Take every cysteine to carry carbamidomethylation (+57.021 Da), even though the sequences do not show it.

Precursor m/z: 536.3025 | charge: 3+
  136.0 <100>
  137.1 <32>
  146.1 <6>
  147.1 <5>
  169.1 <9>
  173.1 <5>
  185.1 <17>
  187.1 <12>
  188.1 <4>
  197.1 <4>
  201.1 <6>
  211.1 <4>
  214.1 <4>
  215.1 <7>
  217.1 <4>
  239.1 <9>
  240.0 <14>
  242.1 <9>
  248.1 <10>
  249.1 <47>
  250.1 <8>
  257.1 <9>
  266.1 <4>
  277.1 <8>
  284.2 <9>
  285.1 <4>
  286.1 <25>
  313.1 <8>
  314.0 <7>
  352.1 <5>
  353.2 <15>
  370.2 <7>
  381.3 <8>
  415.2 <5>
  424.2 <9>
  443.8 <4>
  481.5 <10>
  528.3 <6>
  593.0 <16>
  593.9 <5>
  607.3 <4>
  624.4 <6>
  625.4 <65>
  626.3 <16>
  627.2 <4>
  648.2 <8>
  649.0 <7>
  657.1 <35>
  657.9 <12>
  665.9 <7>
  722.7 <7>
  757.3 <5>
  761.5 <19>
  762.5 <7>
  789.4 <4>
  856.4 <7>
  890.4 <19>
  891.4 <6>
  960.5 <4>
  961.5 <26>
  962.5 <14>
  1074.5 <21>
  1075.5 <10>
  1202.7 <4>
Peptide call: YLQQLAEK[Label:13C(6)15N(2)]PLETR[Label:13C(6)15N(4)] 99%
Mods: a heavy SILAC label on K8 and a heavy SILAC label on R13 | Molecular formula: C59[13C]12H117N13[15N]6O22 | Error: +0.7 ppm | Share of listed intensity explained: 65% | Bonds covered: 12 of 12 | Observed mass: 1605.886 Da
Ion assignments: 136.0 (imm. Y); 625.4 (y5); 249.1 (a2); 657.1 (y11-18^2+); 961.5 (y8); 286.1 (y2); 1074.5 (y9); 761.5 (y6); 890.4 (y7); 185.1 (y1); 593.0 (y10-18^2+); 626.3 (y5 M+1); 962.5 (y8 M+1); 1075.5 (y9 M+1); 481.5 (y8^2+); 424.2 (b7^2+); 313.1 (y5^2+); 381.3 (y6^2+); 277.1 (b2); 665.9 (y11^2+); 722.7 (y12^2+); 762.5 (y6 M+1); 891.4 (y7 M+1); 528.3 (y4); 415.2 (y3); 607.3 (y5-18); 1202.7 (y10)

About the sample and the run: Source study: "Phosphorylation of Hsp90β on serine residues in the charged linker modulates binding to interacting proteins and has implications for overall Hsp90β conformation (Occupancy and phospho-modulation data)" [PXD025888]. The sample was taken from Homo sapiens. Which instrument? Orbitrap Fusion. Fragment tolerance: 0.5 m/z.